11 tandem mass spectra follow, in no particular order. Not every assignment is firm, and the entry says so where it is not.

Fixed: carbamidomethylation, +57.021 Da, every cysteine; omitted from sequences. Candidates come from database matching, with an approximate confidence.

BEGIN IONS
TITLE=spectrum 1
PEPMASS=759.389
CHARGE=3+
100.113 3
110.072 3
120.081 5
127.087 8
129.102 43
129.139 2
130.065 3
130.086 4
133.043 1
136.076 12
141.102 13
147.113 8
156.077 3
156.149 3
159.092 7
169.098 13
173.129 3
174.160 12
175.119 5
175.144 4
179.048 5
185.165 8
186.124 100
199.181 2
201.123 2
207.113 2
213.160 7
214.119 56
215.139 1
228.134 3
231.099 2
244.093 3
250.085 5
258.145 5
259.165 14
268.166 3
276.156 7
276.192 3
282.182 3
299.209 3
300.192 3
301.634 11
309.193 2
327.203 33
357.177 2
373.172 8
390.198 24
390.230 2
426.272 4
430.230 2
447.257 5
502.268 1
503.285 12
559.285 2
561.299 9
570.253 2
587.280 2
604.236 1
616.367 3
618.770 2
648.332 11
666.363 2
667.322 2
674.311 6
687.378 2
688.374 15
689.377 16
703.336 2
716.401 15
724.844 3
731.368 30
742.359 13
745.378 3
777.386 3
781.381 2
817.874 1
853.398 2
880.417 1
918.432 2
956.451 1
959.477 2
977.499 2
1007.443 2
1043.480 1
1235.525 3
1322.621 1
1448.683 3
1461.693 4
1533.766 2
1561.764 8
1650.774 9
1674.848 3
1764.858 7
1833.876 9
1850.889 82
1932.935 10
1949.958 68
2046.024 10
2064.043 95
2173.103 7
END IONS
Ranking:
#1 NVLVSLYERDENNNLLNEK - 99%
PTMs: none
Theoretical neutral mass: 2275.1444 Da
Precursor neutral mass: 2275.145 Da
Residues whose order the peaks leave open: N1-V2, S5-L6, Y7-N14
Peak labels:
129.10  y1-H2O+
130.09  y1-NH3+
136.08  immonium Y
147.11  y1+
173.13  int SL-CO
185.17  int VL-CO
186.12  a2+
201.12  int SL
213.16  int VL
214.12  b2+
228.13  int NL
244.09  int EN
258.15  y2-H2O+
276.16  y2+
282.18  int LVS-H2O
299.21  a3+
300.19  int LVS
309.19  b3-H2O+
327.20  b3+
357.18  int LNE
373.17  y3-NH3+
390.20  y3+
426.27  b4+
503.29  y4+
616.37  y5+
1650.77  y13+
1833.88  y15-NH3+
1850.89  y15+
1932.94  y16-NH3+
1949.96  y16+
2046.02  y17-NH3+

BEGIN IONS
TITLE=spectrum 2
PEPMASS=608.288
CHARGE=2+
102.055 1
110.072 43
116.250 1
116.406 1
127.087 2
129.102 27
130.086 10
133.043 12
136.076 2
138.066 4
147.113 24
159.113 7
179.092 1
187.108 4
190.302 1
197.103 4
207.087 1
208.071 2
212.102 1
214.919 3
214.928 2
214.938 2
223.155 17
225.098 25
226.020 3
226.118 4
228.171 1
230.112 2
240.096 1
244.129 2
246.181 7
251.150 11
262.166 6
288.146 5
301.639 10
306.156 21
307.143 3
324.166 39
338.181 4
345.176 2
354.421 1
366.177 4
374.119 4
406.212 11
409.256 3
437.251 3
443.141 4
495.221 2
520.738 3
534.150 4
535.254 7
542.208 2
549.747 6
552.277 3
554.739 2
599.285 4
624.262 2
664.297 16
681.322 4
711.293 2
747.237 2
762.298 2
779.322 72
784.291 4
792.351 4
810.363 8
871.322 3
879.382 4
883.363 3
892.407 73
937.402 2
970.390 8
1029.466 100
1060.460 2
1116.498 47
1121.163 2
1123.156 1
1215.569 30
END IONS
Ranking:
#1 VSHIDEECVK - 99%
PTMs: only the fixed ones
Theoretical neutral mass: 1214.5601 Da
Precursor neutral mass: 1214.561 Da
Residues whose order the peaks leave open: none
Peak labels:
102.06  immonium E
110.07  immonium H
129.10  y1-H2O+
130.09  y1-NH3+
133.04  immonium C(cam)
147.11  y1+
159.11  a2+
187.11  b2+
197.10  int SH-CO
207.09  int SH-H2O
223.16  int HI-CO
225.10  int SH
228.17  y2-H2O+
246.18  y2+
251.15  int HI
306.16  b3-H2O+
324.17  b3+
338.18  int SHI
366.18  int HID
374.12  int DEE
406.21  y3+
409.26  a4+
437.25  b4+
495.22  int HIDE
534.15  int DEEC
535.25  y4+
549.75  y9-H2O++
552.28  b5+
599.29  parent-H2O++
664.30  y5+
681.32  b6+
762.30  y6-NH3+
779.32  y6+
792.35  b7-H2O+
810.36  b7+
892.41  y7+
970.39  b8+
1029.47  y8+
1116.50  y9+
1215.57  parent+

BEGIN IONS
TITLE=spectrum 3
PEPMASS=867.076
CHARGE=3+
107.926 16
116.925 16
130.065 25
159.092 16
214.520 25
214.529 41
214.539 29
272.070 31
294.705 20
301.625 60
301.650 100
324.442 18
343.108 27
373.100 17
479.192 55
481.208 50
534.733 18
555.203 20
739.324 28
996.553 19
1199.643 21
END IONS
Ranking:
#1 (-17.03)-QCAQTTVETDPWWTVDLTSIHK - 60%
#2 none of these - 40%
Precursor neutral mass: 2598.206 Da
Peak labels:
159.09  immonium W
272.07  b2+
343.11  b3+
996.55  y9-NH3+
1199.64  y10+

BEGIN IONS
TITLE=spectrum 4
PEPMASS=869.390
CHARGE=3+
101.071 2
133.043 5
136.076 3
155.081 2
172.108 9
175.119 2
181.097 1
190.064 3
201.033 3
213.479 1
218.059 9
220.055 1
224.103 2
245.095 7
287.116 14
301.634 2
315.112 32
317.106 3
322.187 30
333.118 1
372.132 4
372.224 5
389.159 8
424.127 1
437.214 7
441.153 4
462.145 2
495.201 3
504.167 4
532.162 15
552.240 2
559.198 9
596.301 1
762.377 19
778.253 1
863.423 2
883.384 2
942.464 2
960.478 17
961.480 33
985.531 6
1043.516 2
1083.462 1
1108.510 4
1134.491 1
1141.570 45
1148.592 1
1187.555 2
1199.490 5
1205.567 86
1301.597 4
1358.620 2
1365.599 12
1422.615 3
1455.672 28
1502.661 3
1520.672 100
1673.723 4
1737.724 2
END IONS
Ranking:
#1 VYCNMETGETCIYPTQSSIPQK - 60%
#2 none of these - 40%
Precursor neutral mass: 2605.148 Da
Peak labels:
101.07  immonium Q
133.04  immonium C(cam)
136.08  immonium Y
372.22  y3+
985.53  y9+
1148.59  y10+

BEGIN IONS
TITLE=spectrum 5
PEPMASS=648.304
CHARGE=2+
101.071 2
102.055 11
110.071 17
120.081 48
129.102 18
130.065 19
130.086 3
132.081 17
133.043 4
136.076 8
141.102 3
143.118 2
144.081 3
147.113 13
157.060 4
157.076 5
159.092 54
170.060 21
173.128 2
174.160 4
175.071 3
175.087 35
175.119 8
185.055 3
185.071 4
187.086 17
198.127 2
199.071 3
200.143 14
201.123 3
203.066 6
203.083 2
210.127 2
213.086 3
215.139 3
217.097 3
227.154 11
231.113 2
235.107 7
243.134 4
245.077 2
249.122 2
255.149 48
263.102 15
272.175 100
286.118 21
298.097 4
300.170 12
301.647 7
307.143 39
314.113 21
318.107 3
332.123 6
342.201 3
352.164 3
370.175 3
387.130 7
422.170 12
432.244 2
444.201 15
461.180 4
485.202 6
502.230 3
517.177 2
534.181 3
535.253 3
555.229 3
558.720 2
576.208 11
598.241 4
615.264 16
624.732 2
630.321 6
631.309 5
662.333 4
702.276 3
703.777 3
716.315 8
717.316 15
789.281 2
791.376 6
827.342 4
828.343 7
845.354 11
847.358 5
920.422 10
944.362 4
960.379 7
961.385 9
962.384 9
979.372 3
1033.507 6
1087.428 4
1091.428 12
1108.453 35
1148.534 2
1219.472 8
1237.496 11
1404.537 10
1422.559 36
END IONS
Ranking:
#1 FDLEETEEGVK - 90%
PTMs: none
Theoretical neutral mass: 1294.5929 Da
Precursor neutral mass: 1294.593 Da
Residues whose order the peaks leave open: T6-E7, E8-V10
Peak labels:
102.06  immonium E
120.08  immonium F
129.10  y1-H2O+
130.09  y1-NH3+
147.11  y1+
235.11  a2+
263.10  b2+
432.24  y4+
662.33  y6+
717.32  b6-H2O+
791.38  y7+
920.42  y8+
1033.51  y9+
1148.53  y10+

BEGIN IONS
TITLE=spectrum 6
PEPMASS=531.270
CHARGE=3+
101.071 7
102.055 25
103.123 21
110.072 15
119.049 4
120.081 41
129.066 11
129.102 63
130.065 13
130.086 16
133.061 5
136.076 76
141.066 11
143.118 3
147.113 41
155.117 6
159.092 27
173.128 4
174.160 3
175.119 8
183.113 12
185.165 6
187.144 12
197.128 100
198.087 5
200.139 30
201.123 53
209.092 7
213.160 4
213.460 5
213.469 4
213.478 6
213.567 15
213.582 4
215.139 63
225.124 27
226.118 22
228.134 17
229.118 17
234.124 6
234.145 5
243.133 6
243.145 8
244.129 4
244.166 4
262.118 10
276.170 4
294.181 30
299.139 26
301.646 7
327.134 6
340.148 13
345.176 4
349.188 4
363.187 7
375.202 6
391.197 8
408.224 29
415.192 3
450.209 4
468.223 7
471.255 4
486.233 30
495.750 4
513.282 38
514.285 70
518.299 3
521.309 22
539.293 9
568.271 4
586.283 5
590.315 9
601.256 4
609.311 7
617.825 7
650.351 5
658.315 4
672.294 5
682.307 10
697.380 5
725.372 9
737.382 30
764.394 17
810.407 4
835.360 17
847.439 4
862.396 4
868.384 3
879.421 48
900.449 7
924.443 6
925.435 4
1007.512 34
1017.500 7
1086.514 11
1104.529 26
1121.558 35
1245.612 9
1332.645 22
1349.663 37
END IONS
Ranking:
#1 ELDLNKDNELNFK - 99%
PTMs: none
Theoretical neutral mass: 1590.7890 Da
Precursor neutral mass: 1590.788 Da
Residues whose order the peaks leave open: E1-L2
Peak labels:
102.06  a1+
120.08  immonium F
129.10  y1-H2O+
130.09  y1-NH3+
147.11  y1+
215.14  a2+
225.12  b2-H2O+
243.13  b2+
276.17  y2-H2O+
294.18  y2+
340.15  b3-H2O+
375.20  int LNF
391.20  y3-NH3+
408.22  y3+
471.26  int DLNK
495.75  y8-NH3++
521.31  y4+
609.31  y10-NH3++
617.83  y10++
650.35  y5+
764.39  y6+
862.40  y7-NH3+
879.42  y7+
924.44  b8-H2O+
925.44  b8-NH3+
1007.51  y8+
1104.53  y9-NH3+
1121.56  y9+
1332.65  y11-NH3+
1349.66  y11+

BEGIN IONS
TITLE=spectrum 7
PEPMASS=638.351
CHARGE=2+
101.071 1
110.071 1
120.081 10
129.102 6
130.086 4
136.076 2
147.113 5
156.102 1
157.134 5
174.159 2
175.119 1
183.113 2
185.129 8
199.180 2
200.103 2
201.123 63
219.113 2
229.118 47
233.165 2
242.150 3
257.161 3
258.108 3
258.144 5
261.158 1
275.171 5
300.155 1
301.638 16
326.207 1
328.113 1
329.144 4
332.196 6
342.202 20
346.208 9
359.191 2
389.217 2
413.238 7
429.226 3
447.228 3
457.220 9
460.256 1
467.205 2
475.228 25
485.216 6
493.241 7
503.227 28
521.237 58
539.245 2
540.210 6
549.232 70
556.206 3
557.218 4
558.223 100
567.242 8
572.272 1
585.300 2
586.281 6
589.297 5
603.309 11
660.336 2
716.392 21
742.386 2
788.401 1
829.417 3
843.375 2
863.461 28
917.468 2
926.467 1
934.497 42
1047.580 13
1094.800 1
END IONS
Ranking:
#1 DIIAFLQEAQK - 99%
PTMs: none
Theoretical neutral mass: 1274.6871 Da
Precursor neutral mass: 1274.687 Da
Residues whose order the peaks leave open: D1-I2, Q7-E8
Peak labels:
101.07  immonium Q
120.08  immonium F
129.10  y1-H2O+
130.09  y1-NH3+
147.11  y1+
157.13  int IA-CO
185.13  int IA
200.10  int AQ
201.12  a2+
219.11  int AF
229.12  b2+
233.17  int FL-CO
242.15  int LQ
257.16  y2-H2O+
258.11  int QE
258.14  y2-NH3+
261.16  int FL
275.17  y2+
329.14  int QEA
332.20  int IAF
342.20  b3+
346.21  y3+
389.22  int FLQ
413.24  b4+
460.26  int AFLQ
585.30  y5-H2O+
586.28  y5-NH3+
603.31  y5+
716.39  y6+
863.46  y7+
917.47  y8-NH3+
934.50  y8+
1047.58  y9+

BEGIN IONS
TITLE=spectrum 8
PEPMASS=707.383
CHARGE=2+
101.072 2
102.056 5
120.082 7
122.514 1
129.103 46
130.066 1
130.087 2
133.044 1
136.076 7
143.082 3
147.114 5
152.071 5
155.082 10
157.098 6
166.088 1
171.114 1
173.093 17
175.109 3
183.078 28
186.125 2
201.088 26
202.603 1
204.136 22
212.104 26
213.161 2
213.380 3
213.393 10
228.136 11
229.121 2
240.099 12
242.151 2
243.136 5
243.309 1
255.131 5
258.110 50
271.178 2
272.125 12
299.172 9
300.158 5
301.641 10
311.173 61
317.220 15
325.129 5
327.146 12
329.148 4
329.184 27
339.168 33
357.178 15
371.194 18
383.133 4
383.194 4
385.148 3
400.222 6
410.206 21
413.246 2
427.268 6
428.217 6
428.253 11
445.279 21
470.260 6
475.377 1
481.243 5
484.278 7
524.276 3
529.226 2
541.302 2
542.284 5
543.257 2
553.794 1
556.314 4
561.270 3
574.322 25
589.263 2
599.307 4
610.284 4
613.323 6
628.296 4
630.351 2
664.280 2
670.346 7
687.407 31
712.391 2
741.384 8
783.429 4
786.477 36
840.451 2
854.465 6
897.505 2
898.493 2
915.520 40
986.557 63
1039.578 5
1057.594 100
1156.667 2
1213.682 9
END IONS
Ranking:
#1 EAGVAAEVLEQLGK - 99%
PTMs: none
Theoretical neutral mass: 1412.7511 Da
Precursor neutral mass: 1412.751 Da
Residues whose order the peaks leave open: E1-A2
Peak labels:
101.07  immonium Q
102.06  a1+
129.10  y1-H2O+
130.09  y1-NH3+
143.08  int AA
147.11  y1+
157.10  int GV
171.11  int VA
173.09  a2+
183.08  b2-H2O+
186.13  y2-H2O+
201.09  b2+
204.14  y2+
213.16  int VL
228.14  int AGV
229.12  int EV
240.10  b3-H2O+
242.15  int QL
243.14  int LE
258.11  b3+
272.13  int AAE
299.17  int QLG
300.16  int AEV
317.22  y3+
329.18  a4+
339.17  b4-H2O+
357.18  b4+
371.19  int LEQ
400.22  a5+
410.21  b5-H2O+
427.27  y4-H2O+
428.22  b5+
428.25  y4-NH3+
445.28  y4+
470.26  int VLEQ
481.24  b6-H2O+
484.28  int LEQL
556.31  y5-H2O+
574.32  y5+
610.28  b7-H2O+
628.30  b7+
687.41  y6+
786.48  y7+
840.45  b9+
897.51  y8-H2O+
898.49  y8-NH3+
915.52  y8+
986.56  y9+
1039.58  y10-H2O+
1057.59  y10+
1156.67  y11+
1213.68  y12+

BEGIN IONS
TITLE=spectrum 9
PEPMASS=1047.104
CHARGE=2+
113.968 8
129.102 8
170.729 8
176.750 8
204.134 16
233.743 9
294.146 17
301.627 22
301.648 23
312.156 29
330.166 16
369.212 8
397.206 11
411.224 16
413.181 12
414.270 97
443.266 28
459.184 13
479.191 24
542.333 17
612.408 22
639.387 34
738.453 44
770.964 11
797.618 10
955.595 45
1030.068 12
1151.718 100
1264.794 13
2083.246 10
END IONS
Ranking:
#1 EVTVGANSALPVPFVVVPIGK - 90%
PTMs: none
Theoretical neutral mass: 2092.1932 Da
Precursor neutral mass: 2092.193 Da
Residues whose order the peaks leave open: E1-T3, V4-A9, P11-V12, P13-V15, P18-I19, G20-K21
Peak labels:
129.10  y1-H2O+
204.13  y2+
312.16  b3-H2O+
330.17  b3+
369.21  int SALP
411.22  b4-H2O+
414.27  y4+
443.27  int VPFV
542.33  int PFVVV
612.41  y6+
639.39  int PVPFVV
955.60  y9+
1151.72  y11+
1264.79  y12+

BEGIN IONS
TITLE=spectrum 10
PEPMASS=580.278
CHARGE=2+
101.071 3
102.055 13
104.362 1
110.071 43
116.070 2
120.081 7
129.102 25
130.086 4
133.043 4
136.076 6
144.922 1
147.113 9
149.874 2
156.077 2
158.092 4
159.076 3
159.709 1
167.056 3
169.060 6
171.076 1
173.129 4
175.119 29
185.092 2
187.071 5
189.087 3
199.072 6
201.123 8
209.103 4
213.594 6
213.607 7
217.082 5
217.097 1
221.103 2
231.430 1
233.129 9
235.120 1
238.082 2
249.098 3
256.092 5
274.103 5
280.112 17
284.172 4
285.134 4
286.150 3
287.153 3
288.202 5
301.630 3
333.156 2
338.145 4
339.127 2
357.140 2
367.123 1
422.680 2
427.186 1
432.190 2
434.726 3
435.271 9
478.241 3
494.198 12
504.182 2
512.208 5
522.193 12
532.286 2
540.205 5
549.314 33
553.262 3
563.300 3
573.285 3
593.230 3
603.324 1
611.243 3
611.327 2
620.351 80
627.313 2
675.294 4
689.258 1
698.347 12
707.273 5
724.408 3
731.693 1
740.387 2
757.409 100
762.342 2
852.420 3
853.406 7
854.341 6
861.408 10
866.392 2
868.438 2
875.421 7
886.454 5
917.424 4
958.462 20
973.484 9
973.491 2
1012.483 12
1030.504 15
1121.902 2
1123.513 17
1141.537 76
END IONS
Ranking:
#1 EGSEHANFLR - 99%
PTMs: none
Theoretical neutral mass: 1158.5418 Da
Precursor neutral mass: 1158.541 Da
Residues whose order the peaks leave open: none
Peak labels:
102.06  a1+
110.07  immonium H
120.08  immonium F
158.09  y1-NH3+
159.08  a2+
169.06  b2-H2O+
175.12  y1+
187.07  b2+
189.09  int SE-CO
199.07  int SE-H2O
209.10  int HA
217.08  int SE
256.09  b3-H2O+
274.10  b3+
288.20  y2+
333.16  int ANF
338.15  int EHA
434.73  y7-H2O++
435.27  y3+
478.24  y8-H2O++
512.21  a5+
522.19  b5-H2O+
532.29  y4-NH3+
540.21  b5+
549.31  y4+
593.23  b6-H2O+
603.32  y5-NH3+
611.24  b6+
620.35  y5+
707.27  b7-H2O+
740.39  y6-NH3+
757.41  y6+
854.34  b8-H2O+
868.44  y7-H2O+
886.45  y7+
973.48  y8+
1030.50  y9+

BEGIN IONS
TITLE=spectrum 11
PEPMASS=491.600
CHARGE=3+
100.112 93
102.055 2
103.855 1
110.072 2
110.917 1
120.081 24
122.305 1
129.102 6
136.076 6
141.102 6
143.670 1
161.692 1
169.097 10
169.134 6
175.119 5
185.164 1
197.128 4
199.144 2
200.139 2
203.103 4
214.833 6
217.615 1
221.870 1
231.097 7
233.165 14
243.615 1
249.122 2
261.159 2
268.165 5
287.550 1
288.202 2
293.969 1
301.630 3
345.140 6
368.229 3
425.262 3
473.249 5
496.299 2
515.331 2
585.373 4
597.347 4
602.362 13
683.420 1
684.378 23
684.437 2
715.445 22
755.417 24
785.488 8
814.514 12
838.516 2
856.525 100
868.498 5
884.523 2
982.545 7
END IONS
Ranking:
#1 IFTENLASTAHLR - 99%
PTMs: none
Theoretical neutral mass: 1471.7783 Da
Precursor neutral mass: 1471.778 Da
Residues whose order the peaks leave open: I1-F2, T3-E4
Peak labels:
102.06  immonium E
110.07  immonium H
120.08  immonium F
175.12  y1+
233.17  a2+
261.16  b2+
288.20  y2+
345.14  int TEN
425.26  y3+
496.30  y4+
597.35  y5+
684.38  y6+
755.42  y7+
868.50  y8+
982.55  y9+

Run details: Sample origin: Xenopus laevis. Enzyme: trypsin. Instrument used: Q Exactive HF-X. Where isotope peaks gave a fragment's charge, it was converted to its singly charged m/z.